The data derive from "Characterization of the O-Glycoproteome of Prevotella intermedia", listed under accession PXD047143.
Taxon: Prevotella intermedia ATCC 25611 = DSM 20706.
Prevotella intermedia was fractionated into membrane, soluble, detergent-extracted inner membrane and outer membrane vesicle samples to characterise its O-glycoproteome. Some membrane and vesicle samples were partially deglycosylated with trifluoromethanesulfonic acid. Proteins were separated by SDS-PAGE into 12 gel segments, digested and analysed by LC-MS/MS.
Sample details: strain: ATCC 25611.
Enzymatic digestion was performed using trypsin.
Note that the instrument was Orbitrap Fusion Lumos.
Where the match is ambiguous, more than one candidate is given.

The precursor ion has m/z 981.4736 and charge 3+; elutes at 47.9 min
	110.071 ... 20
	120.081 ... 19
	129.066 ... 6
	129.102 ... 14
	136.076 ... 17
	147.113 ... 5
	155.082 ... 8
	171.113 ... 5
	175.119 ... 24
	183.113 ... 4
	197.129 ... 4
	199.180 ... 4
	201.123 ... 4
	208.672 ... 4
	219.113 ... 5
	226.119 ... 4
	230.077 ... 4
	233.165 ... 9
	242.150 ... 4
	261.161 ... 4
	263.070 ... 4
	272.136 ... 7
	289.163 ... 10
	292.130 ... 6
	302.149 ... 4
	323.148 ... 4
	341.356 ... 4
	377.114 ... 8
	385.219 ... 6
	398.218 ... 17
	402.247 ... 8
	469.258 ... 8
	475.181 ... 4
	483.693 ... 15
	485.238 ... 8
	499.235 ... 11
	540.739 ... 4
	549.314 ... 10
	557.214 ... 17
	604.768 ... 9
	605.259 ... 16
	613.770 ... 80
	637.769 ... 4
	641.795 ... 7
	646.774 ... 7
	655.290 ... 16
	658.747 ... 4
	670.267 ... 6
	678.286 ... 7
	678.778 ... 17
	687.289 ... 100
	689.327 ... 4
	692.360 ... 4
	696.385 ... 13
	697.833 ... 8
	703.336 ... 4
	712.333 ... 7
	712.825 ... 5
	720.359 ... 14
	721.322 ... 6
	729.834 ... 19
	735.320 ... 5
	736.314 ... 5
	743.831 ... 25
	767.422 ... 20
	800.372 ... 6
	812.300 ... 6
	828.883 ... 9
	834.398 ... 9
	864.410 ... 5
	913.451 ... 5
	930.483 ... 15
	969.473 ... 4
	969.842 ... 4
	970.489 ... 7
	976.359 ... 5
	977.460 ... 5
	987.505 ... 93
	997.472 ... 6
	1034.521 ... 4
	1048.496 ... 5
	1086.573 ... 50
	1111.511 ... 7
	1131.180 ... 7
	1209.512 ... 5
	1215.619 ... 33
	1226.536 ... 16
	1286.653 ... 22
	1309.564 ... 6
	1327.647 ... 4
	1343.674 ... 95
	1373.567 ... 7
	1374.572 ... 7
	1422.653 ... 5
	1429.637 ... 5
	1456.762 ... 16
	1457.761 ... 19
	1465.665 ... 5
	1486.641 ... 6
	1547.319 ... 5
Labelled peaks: b11^2 687.289, y12 1343.674, y8 987.505, b10^2 613.770, y9 1086.573, y10 1215.619, b12^2 743.831, y1 175.119, y11 1286.653, H immonium 110.071, y6 767.422, F immonium 120.081, y13 iso1 1457.761, Y immonium 136.076, b11-NH3^2 678.778, b3 398.218, y13 1456.762, b10-NH3^2 605.259, b10 1226.536, y7 930.483, b6 720.359, y5 696.385, b8^2 499.235, y2 289.163, y4 549.314, b7 834.398, a2 233.165, b14^2 828.883, b10-H2O^2 604.768, b4 469.258, y3 402.247, int. NDM[Oxidation] 377.114, b11 iso1 1374.572, b9 1111.511, y2-NH3 272.136, b11-H2O^2 678.286, y8-NH3 970.489, b11 1373.567, b8 997.472, int. GA 129.066, b13^2 800.372, y3-NH3 385.219, b12 1486.641, int. GYA 292.130, b11-CH4SO 1309.564, b12-NH3^2 735.320, int. LG 171.113, b10-NH3 1209.512, int. AF 219.113, b15^2 864.410, y7-NH3 913.451, b12-CH4SO 1422.653, a8 969.473, b6-NH3 703.336, b2 261.161, int. DM[Oxidation] 263.070, int. LGA 242.150, int. ND 230.077, int. HAN 323.148, a6 692.360
Possible sequences:
- FLHANHNYNDM[Oxidation]LLGAEVGYAFFINR	0.99
PTMs: oxidation on M11 | Formula: C135H192N36O37S | Theoretical neutral mass: 2941.3970 Da | Precursor mass error: +0.7 ppm | Bonds covered: 22 of 24 | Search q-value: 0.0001 | Observed mass: 2941.399 Da